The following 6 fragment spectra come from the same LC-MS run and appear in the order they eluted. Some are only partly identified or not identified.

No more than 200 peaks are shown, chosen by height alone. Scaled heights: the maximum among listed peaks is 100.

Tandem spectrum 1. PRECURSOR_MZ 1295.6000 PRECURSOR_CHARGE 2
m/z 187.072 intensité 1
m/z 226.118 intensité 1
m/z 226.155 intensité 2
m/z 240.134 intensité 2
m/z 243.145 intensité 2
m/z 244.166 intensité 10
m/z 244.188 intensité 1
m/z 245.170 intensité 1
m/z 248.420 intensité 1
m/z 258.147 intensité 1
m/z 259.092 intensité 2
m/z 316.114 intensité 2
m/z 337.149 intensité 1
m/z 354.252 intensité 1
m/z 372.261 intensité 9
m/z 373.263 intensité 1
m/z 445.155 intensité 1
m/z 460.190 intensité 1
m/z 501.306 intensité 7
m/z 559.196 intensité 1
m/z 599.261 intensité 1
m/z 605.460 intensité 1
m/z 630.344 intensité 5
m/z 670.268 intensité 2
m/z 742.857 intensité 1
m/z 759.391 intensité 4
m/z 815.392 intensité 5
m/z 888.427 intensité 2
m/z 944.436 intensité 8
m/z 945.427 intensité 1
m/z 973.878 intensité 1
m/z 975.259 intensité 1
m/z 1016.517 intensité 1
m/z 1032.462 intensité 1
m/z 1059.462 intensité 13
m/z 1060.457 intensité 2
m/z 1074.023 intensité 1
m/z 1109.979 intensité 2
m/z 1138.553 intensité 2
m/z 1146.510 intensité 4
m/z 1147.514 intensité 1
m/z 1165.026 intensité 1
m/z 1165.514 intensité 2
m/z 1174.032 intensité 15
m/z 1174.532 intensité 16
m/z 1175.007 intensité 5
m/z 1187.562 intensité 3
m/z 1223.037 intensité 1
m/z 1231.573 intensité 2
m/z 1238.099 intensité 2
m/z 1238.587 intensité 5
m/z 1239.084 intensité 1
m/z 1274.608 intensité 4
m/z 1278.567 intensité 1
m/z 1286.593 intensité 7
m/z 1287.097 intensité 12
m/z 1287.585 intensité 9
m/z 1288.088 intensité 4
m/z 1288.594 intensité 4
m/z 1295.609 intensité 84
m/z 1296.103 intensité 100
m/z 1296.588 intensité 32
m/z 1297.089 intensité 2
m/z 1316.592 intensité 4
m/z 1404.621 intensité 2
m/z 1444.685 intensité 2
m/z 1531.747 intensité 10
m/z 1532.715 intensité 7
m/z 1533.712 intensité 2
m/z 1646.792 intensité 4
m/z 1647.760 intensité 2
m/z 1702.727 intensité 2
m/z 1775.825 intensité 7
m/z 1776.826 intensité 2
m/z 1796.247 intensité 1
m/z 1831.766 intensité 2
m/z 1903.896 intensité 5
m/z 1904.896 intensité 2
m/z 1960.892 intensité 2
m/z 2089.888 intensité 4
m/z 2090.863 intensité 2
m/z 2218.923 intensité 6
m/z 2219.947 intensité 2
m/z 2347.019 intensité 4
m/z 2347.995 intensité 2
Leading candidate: DAEENKKEDKEKEEEEEEKPK
Confidence: 0.99
Modified residues: none
Annotation: 187.072 -> b2 | 226.155 -> y2-H2O | 240.134 -> internal-KE-H2O | 243.145 -> internal-NK | 244.166 -> y2 | 245.170 -> y2 M+1 | 258.147 -> internal-KE | 259.092 -> internal-EE | 316.114 -> b3 | 354.252 -> y3-H2O | 372.261 -> y3 | 373.263 -> y3 M+1 | 445.155 -> b4 | 501.306 -> y4 | 559.196 -> b5 | 630.344 -> y5 | 670.268 -> b6-NH3 | 759.391 -> y6 | 815.392 -> b7 | 888.427 -> y7 | 944.436 -> b8 | 1016.517 -> y16²⁺ | 1059.462 -> b9 | 1060.457 -> b9 M+1 | 1109.979 -> b18²⁺ | 1146.510 -> y9 | 1147.514 -> y9 M+1 | 1165.026 -> b19-H2O²⁺ | 1174.032 -> b19²⁺ | 1174.532 -> b19²⁺ M+1 | 1187.562 -> b10 | 1238.099 -> y20²⁺ | 1274.608 -> y10 | 1286.593 -> precursor-H2O²⁺ | 1287.097 -> precursor-H2O²⁺ M+1 | 1295.609 -> precursor²⁺ | 1296.103 -> precursor²⁺ M+1 | 1316.592 -> b11 | 1444.685 -> b12 | 1531.747 -> y12 | 1646.792 -> y13 | 1775.825 -> y14 | 1776.826 -> y14 M+1 | 1903.896 -> y15 | 1904.896 -> y15 M+1 | 1960.892 -> b16 | 2089.888 -> b17 | 2218.923 -> b18 | 2347.019 -> b19

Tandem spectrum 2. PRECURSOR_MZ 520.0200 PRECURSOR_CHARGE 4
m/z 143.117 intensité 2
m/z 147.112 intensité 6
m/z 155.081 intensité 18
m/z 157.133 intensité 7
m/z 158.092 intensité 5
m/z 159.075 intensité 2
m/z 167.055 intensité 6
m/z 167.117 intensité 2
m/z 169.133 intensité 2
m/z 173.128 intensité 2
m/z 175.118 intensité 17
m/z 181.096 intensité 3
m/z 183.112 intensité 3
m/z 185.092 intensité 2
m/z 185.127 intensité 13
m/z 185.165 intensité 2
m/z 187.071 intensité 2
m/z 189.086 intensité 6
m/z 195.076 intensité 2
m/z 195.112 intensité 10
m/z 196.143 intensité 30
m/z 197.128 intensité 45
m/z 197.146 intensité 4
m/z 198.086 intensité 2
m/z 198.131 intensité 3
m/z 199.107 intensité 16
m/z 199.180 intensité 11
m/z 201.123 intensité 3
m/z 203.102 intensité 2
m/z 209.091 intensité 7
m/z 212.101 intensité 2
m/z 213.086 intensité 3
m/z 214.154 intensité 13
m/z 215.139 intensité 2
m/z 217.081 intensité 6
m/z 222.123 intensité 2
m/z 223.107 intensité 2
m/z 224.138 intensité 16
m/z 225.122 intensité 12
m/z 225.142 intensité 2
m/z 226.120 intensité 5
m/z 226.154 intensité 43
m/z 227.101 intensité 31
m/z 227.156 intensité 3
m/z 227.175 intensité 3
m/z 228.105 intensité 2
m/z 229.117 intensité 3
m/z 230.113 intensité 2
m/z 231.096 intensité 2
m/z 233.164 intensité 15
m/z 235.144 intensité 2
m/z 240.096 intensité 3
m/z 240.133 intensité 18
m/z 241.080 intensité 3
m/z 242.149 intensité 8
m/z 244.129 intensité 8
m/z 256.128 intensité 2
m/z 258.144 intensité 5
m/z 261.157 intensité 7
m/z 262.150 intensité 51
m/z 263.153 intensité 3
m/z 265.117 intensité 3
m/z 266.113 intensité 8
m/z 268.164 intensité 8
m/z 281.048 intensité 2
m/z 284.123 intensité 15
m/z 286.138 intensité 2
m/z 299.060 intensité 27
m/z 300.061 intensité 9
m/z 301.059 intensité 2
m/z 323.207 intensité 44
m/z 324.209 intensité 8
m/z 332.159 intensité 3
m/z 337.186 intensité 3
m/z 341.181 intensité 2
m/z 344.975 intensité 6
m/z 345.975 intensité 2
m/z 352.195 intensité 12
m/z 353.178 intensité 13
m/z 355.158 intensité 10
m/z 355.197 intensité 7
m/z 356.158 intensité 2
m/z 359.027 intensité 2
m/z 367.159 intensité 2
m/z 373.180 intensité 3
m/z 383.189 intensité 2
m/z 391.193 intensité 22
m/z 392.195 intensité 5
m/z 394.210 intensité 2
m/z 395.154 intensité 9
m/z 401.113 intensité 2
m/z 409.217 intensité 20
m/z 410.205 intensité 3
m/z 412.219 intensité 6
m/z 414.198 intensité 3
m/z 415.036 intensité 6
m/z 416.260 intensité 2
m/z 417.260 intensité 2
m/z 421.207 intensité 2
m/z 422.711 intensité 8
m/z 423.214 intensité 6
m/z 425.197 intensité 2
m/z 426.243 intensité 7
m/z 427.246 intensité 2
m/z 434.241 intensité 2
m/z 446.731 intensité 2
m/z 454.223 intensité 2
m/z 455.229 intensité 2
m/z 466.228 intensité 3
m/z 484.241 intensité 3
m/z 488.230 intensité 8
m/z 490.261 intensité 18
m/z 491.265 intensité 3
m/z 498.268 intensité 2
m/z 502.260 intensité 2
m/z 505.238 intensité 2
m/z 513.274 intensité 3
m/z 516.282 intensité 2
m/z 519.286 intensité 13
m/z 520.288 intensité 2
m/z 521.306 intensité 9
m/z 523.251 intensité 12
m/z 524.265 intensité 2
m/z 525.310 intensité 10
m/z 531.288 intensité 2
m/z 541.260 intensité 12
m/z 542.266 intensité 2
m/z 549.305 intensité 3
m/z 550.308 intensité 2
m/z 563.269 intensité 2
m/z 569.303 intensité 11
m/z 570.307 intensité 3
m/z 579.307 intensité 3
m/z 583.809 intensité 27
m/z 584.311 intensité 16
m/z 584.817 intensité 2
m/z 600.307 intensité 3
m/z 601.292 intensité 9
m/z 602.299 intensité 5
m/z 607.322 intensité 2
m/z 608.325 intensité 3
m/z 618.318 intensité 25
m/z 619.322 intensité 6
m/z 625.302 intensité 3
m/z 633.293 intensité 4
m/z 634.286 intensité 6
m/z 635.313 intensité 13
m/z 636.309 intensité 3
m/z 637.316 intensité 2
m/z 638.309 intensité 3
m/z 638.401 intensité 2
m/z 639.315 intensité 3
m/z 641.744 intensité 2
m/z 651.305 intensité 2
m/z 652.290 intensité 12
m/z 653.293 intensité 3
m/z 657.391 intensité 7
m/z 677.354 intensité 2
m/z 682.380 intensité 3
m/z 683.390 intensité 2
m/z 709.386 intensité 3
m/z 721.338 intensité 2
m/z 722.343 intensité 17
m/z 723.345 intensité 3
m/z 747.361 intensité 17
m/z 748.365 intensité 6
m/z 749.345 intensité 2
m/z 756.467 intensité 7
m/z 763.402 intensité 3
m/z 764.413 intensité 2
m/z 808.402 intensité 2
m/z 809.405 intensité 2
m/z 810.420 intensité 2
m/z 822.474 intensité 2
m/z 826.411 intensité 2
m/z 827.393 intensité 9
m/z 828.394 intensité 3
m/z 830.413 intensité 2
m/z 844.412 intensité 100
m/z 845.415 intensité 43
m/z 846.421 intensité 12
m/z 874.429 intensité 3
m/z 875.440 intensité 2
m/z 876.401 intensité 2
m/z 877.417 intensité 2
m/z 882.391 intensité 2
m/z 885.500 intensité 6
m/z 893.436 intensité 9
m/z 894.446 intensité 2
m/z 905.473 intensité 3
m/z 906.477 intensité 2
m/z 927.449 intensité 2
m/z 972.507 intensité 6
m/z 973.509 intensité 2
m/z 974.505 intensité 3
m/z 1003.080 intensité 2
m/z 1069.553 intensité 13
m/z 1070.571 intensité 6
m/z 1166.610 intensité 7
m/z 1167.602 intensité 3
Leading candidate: QLQGPEKEPPKPEQVESR at M+1
Confidence: 0.90
Modified residues: none
Annotation: 155.081 -> internal-GP | 158.092 -> y1-NH3 | 167.117 -> internal-PP-CO | 175.118 -> y1 | 189.086 -> internal-ES-CO | 195.112 -> internal-PP | 199.107 -> internal-PE-CO | 201.123 -> internal-VE-CO | 209.091 -> internal-PE-H2O | 214.154 -> a2 | 217.081 -> internal-ES | 224.138 -> b2-H2O | 225.122 -> b2-NH3 | 225.142 -> b2-H2O M+1 | 226.154 -> internal-PK | 227.101 -> internal-PE | 227.156 -> internal-PK M+1 | 228.105 -> internal-PE M+1 | 229.117 -> internal-VE | 240.133 -> internal-EK-H2O | 242.149 -> b2 | 258.144 -> internal-EK | 262.150 -> y2 | 263.153 -> y2 M+1 | 266.113 -> internal-GPE-H2O | 284.123 -> internal-GPE | 323.207 -> internal-PPK | 324.209 -> internal-PPK M+1 | 337.186 -> internal-PEK-H2O | 352.195 -> b3-H2O | 353.178 -> b3-NH3 | 355.158 -> internal-PEQ | 355.197 -> internal-PEK | 356.158 -> internal-PEQ M+1 | 373.180 -> y3-H2O | 391.193 -> y3 | 392.195 -> y3 M+1 | 409.217 -> b4-H2O | 410.205 -> b4-NH3 | 412.219 -> internal-GPEK | 414.198 -> y7-NH3²⁺ | 422.711 -> y7²⁺ | 423.214 -> y7²⁺ M+1 | 446.731 -> b8-H2O²⁺ | 484.241 -> internal-PEKE | 490.261 -> y4 | 491.265 -> y4 M+1 | 549.305 -> internal-PPKPE | 550.308 -> internal-PPKPE M+1 | 583.809 -> y10²⁺ | 584.311 -> y10²⁺ M+1 | 584.817 -> y10²⁺ M+2 | 600.307 -> y5-H2O | 601.292 -> y5-NH3 | 602.299 -> y5-NH3 M+1 | 608.325 -> b11-NH3²⁺ | 618.318 -> y5 | 619.322 -> y5 M+1 | 635.313 -> b6-H2O | 677.354 -> internal-PPKPEQ | 747.361 -> y6 | 748.365 -> y6 M+1 | 763.402 -> b7-H2O | 764.413 -> b7-H2O M+1 | 827.393 -> y7-NH3 | 828.394 -> y7-NH3 M+1 | 844.412 -> y7 | 845.415 -> y7 M+1 | 846.421 -> y7 M+2 | 893.436 -> b8-NH3 | 894.446 -> b8-NH3 M+1 | 972.507 -> y8 | 973.509 -> y8 M+1 | 974.505 -> y17²⁺ | 1069.553 -> y9 | 1166.610 -> y10

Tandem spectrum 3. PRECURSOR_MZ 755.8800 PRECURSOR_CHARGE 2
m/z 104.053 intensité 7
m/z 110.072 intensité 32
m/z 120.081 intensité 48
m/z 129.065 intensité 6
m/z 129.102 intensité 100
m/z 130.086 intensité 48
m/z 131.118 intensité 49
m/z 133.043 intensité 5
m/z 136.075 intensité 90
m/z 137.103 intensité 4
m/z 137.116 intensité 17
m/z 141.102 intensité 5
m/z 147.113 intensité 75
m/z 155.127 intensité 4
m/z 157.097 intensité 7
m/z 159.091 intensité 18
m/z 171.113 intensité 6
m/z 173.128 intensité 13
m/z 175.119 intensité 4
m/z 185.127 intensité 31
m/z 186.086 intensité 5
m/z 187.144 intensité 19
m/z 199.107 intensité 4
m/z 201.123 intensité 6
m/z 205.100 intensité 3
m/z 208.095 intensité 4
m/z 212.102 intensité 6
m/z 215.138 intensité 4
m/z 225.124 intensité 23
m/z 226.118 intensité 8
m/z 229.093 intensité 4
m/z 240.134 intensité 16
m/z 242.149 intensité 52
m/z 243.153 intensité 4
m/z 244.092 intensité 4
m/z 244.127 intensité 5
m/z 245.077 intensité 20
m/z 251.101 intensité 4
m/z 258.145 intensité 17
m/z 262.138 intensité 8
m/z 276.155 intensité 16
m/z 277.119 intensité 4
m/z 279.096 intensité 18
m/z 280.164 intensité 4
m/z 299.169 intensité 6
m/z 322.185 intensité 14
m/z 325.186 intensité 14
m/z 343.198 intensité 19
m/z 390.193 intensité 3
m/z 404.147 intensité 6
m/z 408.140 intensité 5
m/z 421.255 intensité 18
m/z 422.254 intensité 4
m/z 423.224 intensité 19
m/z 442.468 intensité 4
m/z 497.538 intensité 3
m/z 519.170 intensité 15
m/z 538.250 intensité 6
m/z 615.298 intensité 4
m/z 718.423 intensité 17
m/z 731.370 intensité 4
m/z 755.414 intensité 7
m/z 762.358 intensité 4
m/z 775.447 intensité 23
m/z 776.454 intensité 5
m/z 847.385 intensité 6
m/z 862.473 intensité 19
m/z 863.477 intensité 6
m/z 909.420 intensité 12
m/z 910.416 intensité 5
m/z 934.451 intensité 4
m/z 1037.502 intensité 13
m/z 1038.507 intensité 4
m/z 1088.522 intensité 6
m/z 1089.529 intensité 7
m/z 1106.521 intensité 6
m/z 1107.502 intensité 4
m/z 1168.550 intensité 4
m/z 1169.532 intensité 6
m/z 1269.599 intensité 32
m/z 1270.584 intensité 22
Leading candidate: LQTMKEELDFQ(deam)K
Confidence: 0.99
Modified residues: deamidation on Q11
Annotation: 104.053 -> Imm-M | 120.081 -> Imm-F | 129.102 -> y1-H2O | 130.086 -> y1-NH3 | 147.113 -> y1 | 225.124 -> b2-NH3 | 242.149 -> b2 | 243.153 -> b2 M+1 | 258.145 -> y2-H2O | 276.155 -> y2 | 325.186 -> b3-H2O | 343.198 -> b3 | 423.224 -> y3 | 538.250 -> y4 | 731.370 -> b6 | 762.358 -> y6-H2O | 909.420 -> y7 | 910.416 -> y7 M+1 | 1037.502 -> y8 | 1038.507 -> y8 M+1 | 1088.522 -> b9 | 1089.529 -> b9 M+1 | 1168.550 -> y9 | 1269.599 -> y10

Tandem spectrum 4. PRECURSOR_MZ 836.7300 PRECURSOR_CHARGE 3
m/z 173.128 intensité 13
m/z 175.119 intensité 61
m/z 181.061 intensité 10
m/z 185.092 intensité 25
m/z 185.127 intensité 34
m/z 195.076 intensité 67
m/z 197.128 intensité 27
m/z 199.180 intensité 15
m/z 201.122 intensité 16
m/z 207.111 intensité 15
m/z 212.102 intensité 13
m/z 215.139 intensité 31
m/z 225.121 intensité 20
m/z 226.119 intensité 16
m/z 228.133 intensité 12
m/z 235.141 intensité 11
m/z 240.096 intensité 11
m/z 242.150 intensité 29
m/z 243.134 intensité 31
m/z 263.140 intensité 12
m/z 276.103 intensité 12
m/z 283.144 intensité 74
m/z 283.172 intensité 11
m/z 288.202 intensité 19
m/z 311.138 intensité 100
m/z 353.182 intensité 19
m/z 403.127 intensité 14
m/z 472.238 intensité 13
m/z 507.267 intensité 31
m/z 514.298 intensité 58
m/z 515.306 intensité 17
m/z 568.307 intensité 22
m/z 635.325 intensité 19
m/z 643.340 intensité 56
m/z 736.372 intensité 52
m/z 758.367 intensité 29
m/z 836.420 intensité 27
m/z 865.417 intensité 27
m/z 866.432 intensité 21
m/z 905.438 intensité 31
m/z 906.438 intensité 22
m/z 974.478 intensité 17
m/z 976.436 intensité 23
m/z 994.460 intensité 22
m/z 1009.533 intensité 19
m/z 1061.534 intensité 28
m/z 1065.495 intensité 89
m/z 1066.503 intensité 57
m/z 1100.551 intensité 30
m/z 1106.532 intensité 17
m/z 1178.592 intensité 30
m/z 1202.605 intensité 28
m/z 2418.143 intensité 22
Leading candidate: LQEDKEQMAQQLAEETQGFQR at M+1
Confidence: 0.60
Runners-up: LQEDKEQMAQ(deam)QLAEETQGFQR, 0.10; LQEDKEQ(deam)MAQQLAEETQGFQR, 0.10; LQEDKEQMAQQ(deam)LAEETQGFQR, 0.10
Annotation under the best match: 175.119 -> y1 | 225.121 -> b2-NH3 | 242.150 -> b2 | 353.182 -> b3-H2O | 507.267 -> y4 | 635.325 -> y5 | 736.372 -> y6 | 865.417 -> y7 | 994.460 -> y8 | 1065.495 -> y9 | 1066.503 -> y9 M+1

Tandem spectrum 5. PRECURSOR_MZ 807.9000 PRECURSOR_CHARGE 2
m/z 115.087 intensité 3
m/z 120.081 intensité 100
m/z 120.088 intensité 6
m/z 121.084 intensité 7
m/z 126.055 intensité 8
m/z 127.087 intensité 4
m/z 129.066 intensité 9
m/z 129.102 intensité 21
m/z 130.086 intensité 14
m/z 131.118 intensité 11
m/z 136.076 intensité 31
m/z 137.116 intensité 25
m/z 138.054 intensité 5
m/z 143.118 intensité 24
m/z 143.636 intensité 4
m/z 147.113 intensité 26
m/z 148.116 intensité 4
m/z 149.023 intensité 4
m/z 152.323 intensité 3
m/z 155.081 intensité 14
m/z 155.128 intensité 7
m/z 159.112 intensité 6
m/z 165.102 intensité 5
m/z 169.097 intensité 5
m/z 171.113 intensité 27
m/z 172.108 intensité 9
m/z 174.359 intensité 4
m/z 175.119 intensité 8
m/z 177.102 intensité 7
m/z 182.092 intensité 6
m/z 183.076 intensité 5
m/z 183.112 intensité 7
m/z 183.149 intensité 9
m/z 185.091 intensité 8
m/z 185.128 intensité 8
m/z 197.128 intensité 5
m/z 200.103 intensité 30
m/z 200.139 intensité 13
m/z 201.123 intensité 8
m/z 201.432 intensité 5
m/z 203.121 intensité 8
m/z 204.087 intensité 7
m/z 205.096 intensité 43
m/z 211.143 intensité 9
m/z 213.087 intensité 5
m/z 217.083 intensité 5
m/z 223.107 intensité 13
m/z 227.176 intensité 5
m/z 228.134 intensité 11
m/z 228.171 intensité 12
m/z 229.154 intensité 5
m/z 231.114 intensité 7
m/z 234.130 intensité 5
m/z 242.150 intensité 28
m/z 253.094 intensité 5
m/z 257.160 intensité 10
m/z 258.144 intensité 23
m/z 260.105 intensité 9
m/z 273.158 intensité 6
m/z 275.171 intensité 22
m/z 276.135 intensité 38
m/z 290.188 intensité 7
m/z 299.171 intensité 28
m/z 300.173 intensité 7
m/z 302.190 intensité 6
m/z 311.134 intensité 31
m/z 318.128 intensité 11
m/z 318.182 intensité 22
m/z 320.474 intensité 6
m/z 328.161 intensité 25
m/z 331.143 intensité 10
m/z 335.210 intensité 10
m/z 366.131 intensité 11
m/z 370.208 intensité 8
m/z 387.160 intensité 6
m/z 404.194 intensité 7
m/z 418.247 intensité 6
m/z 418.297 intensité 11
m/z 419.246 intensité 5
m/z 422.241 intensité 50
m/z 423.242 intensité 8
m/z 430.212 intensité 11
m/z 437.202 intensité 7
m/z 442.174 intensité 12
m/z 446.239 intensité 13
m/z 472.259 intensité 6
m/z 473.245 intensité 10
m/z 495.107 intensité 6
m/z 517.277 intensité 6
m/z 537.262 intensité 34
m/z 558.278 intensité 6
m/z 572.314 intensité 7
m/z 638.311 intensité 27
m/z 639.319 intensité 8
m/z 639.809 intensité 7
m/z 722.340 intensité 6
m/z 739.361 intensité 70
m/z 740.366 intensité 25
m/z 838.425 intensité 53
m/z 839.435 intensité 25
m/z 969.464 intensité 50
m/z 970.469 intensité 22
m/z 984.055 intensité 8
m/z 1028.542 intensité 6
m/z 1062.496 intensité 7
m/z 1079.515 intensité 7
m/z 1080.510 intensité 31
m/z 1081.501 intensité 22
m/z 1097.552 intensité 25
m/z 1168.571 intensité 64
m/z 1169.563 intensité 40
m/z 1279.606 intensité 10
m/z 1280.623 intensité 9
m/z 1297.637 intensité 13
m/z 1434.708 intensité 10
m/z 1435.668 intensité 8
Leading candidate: FGIQAQMVTTDFQK at M+1
Confidence: 0.90
Modified residues: none
Annotation: 120.081 -> Imm-F | 121.084 -> Imm-F M+1 | 129.102 -> y1-H2O | 130.086 -> y1-NH3 | 143.118 -> internal-GI-CO | 147.113 -> y1 | 148.116 -> y1 M+1 | 171.113 -> internal-GI | 172.108 -> internal-QA-CO | 177.102 -> a2 | 183.112 -> internal-VT-H2O | 200.103 -> internal-QA | 201.123 -> internal-VT | 203.121 -> internal-MV-CO | 205.096 -> b2 | 217.083 -> internal-TD | 231.114 -> internal-MV | 242.150 -> internal-IQ | 257.160 -> y2-H2O | 258.144 -> y2-NH3 | 260.105 -> internal-QM | 275.171 -> y2 | 276.135 -> internal-FQ | 290.188 -> a3 | 299.171 -> internal-GIQ | 300.173 -> internal-GIQ M+1 | 318.128 -> internal-TTD | 318.182 -> b3 | 328.161 -> internal-QAQ | 331.143 -> internal-AQM | 370.208 -> internal-GIQA | 418.247 -> a4 | 422.241 -> y3 | 423.242 -> y3 M+1 | 430.212 -> internal-AQMV | 446.239 -> b4 | 517.277 -> b5 | 537.262 -> y4 | 638.311 -> y5 | 639.319 -> y5 M+1 | 639.809 -> y11-H2O²⁺ | 722.340 -> y6-NH3 | 739.361 -> y6 | 740.366 -> y6 M+1 | 838.425 -> y7 | 839.435 -> y7 M+1 | 969.464 -> y8 | 970.469 -> y8 M+1 | 1079.515 -> y9-H2O | 1080.510 -> y9-NH3 | 1168.571 -> y10 | 1279.606 -> y11-NH3

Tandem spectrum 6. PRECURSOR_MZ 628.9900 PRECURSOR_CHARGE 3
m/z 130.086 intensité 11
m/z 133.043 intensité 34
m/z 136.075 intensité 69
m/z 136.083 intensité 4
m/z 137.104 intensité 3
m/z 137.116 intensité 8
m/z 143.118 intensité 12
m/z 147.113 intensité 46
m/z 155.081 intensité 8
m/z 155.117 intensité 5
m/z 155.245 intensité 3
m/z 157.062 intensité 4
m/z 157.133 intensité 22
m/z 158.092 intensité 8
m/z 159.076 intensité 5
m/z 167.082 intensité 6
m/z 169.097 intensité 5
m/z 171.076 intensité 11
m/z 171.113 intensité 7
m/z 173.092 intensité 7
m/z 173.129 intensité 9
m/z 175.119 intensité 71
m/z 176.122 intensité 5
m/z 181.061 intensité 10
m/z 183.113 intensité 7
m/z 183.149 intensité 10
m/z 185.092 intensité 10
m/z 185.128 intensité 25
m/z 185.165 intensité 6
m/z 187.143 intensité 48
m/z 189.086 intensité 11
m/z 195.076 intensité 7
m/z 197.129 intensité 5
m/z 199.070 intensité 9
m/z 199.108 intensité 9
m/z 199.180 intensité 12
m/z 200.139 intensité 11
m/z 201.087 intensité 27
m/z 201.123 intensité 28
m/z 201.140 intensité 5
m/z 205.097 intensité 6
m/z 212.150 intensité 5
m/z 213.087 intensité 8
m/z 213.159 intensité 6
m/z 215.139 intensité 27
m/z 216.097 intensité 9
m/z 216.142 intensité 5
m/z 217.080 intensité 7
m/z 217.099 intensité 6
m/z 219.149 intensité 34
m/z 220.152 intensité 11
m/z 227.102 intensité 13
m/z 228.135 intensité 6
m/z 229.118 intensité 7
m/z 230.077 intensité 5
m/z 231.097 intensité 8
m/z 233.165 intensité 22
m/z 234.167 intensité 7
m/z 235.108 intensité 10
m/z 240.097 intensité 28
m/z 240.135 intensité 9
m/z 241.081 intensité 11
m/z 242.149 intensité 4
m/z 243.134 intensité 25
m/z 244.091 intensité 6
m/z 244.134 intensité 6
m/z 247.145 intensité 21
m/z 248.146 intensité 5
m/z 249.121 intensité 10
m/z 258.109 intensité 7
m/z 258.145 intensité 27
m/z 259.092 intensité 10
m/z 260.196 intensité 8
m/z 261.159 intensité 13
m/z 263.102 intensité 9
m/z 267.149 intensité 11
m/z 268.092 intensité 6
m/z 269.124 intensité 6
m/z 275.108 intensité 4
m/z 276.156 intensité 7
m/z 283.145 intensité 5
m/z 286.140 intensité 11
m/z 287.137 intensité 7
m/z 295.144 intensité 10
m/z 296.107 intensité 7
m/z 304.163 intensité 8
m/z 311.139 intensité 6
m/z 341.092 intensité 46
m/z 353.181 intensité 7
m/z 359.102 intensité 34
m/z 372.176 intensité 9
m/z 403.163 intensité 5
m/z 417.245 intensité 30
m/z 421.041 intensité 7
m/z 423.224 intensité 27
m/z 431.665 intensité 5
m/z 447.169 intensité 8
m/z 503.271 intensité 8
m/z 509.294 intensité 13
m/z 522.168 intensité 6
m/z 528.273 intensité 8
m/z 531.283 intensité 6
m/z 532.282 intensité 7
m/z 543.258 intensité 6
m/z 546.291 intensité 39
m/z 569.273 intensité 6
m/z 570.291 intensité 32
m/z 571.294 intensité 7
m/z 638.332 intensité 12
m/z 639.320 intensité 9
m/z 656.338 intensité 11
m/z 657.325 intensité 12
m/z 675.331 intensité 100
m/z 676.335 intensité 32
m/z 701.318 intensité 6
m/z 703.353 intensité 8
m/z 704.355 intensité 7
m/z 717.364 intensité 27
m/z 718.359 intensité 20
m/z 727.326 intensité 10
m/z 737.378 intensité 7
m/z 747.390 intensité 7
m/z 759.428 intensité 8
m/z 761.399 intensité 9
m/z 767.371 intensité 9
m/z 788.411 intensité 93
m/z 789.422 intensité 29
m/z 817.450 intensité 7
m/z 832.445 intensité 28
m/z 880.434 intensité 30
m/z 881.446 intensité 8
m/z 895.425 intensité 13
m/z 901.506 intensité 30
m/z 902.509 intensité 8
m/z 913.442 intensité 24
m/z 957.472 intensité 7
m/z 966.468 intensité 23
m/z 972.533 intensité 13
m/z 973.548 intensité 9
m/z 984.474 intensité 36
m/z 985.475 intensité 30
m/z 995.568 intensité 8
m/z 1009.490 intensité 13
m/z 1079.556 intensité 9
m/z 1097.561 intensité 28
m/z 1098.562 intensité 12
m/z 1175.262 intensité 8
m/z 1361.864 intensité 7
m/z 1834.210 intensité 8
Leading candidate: EQLRQ(deam)EQALLEEIER
Confidence: 0.90
Runners-up: EQ(deam)LRQEQALLEEIER, 0.05
Too few site-determining ions to place the modification firmly.
Modified residues: deamidation on Q5
Annotation under the best match: 158.092 -> y1-NH3 | 175.119 -> y1 | 176.122 -> y1 M+1 | 240.097 -> b2-H2O | 241.081 -> b2-NH3 | 258.109 -> b2 | 287.137 -> y2-NH3 | 304.163 -> y2 | 353.181 -> b3-H2O | 372.176 -> internal-LEE | 417.245 -> y3 | 528.273 -> y4-H2O | 546.291 -> y4 | 638.332 -> b5-H2O | 639.320 -> b5-NH3 | 656.338 -> b5 | 657.325 -> y5-H2O | 675.331 -> y5 | 676.335 -> y5 M+1 | 767.371 -> b6-H2O | 788.411 -> y6 | 895.425 -> b7-H2O | 901.506 -> y7 | 902.509 -> y7 M+1 | 913.442 -> b7 | 966.468 -> b8-H2O | 972.533 -> y8 | 984.474 -> b8 | 985.475 -> b8 M+1 | 1079.556 -> b9-H2O | 1097.561 -> b9 | 1098.562 -> b9 M+1

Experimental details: The analysed material came from Homo sapiens. Peptides were generated by digestion with trypsin. Fragmentation used: HCD.